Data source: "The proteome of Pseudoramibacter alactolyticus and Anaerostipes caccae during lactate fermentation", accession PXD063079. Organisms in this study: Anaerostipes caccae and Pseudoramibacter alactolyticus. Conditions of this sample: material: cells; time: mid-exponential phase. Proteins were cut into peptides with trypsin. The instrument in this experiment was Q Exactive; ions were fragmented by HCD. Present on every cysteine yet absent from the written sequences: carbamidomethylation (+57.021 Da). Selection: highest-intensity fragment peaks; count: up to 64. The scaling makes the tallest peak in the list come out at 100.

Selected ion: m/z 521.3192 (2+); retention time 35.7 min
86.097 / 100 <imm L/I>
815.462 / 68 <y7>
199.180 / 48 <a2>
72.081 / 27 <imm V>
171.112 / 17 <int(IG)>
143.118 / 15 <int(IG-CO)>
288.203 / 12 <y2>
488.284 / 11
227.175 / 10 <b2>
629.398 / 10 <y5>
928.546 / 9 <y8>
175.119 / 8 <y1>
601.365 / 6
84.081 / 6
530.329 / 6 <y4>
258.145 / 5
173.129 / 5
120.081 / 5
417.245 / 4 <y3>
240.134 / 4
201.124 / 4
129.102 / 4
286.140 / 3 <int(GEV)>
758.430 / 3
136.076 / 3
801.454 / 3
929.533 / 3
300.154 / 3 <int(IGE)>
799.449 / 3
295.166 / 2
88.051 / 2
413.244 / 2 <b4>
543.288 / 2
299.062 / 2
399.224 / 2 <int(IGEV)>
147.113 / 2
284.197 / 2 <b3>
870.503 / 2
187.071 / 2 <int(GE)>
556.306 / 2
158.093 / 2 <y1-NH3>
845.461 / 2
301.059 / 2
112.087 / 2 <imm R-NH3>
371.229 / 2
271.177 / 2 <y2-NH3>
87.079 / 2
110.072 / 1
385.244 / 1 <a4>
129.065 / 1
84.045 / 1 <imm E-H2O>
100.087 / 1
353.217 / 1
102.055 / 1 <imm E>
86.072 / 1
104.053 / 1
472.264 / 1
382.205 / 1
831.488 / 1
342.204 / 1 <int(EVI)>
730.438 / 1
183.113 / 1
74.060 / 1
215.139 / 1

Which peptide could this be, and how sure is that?
  IIGEVIELR - 99%

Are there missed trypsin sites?
None present.